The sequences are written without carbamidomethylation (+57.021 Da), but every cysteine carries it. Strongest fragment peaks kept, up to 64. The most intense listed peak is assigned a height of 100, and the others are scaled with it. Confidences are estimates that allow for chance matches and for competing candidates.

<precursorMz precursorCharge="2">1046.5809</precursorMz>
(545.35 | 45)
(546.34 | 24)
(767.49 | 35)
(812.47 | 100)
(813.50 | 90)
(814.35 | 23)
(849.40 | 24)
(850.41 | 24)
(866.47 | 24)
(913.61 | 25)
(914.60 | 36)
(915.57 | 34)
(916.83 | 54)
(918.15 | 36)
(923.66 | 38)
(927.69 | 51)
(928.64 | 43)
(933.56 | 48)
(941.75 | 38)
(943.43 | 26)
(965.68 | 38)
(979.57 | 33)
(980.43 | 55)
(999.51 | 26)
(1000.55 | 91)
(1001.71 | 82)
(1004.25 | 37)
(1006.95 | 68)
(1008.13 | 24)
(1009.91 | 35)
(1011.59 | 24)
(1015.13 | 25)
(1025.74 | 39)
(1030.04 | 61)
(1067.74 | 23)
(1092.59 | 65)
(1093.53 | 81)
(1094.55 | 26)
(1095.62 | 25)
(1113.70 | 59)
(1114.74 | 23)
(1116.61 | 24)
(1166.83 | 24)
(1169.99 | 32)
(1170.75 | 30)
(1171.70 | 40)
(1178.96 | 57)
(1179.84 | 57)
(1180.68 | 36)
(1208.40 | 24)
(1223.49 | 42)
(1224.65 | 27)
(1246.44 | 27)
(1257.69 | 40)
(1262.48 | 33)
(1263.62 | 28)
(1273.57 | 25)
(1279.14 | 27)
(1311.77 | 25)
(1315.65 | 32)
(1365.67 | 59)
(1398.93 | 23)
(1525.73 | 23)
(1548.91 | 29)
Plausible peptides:
* [Gln->pyro-Glu]-QVWIGQNGLLSTPAVSAVIR	90%
PTMs: cyclisation to pyroglutamate on the N-terminus
Chemical formula: C95H154N26O27
Calculated monoisotopic mass: 2091.1477 Da
Error: -0.2 ppm
Matched intensity: 22%
Backbone bonds with an ion: 8 of 19
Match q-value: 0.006
Organism: Ceratopteris richardii
Precursor neutral mass: 2091.147 Da
Residues whose order the peaks leave open: Q1-V2, W3-G5, Q6-G8, P13-V15, S16-R20
Annotated peaks: y8 812.47, y10 1000.55, b10 1092.59, y11 1113.70, y5 545.35, y18++ 941.75, b9 979.57, y9 913.61, b8-NH3 849.40, b8 866.47, y11 isotope 1114.74, y15 1525.73

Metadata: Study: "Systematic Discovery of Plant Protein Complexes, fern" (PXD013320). The sample under study is from Ceratopteris richardii. Sample details: run type: fraction series; material: frond extract; extract: native extract, size exclusion chromatography. Protein digestion was performed with trypsin. Measurements were performed with Orbitrap Fusion as the instrument. Fragment tolerance: 0.5 m/z.